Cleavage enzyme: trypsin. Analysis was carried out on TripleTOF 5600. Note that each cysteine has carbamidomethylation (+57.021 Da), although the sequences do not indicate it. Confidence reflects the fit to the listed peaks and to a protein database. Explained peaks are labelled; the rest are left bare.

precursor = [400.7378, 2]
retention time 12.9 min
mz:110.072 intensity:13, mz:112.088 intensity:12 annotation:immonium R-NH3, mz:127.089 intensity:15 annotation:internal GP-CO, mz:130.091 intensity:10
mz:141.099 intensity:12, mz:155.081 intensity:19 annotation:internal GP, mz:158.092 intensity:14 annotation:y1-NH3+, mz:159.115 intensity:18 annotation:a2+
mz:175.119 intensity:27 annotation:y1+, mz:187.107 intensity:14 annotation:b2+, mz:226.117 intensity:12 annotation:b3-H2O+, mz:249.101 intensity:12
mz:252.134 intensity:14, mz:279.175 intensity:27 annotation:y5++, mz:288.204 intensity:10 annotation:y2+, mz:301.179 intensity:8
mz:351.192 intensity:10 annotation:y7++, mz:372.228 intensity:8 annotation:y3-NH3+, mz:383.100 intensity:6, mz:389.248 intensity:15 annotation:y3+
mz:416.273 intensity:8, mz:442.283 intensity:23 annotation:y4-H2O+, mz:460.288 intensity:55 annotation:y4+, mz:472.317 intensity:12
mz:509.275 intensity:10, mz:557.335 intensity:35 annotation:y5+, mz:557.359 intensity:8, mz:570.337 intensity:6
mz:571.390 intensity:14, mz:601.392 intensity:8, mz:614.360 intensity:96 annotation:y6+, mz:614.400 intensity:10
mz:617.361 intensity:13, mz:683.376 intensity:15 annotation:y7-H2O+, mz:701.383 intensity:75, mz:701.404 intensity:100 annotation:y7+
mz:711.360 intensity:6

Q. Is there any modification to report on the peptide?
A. Nope.

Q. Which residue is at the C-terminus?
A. Residue: arginine (R).

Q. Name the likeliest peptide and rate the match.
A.
#1 VSGPATLR (fairly high, 90%)

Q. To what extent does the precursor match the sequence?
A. Calculation gives m/z 400.7349, hence an error of +7.3 ppm.

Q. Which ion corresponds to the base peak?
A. m/z 701.404 is due to y7+, that is, the last 7 residues (SGPATLR), charge 1+.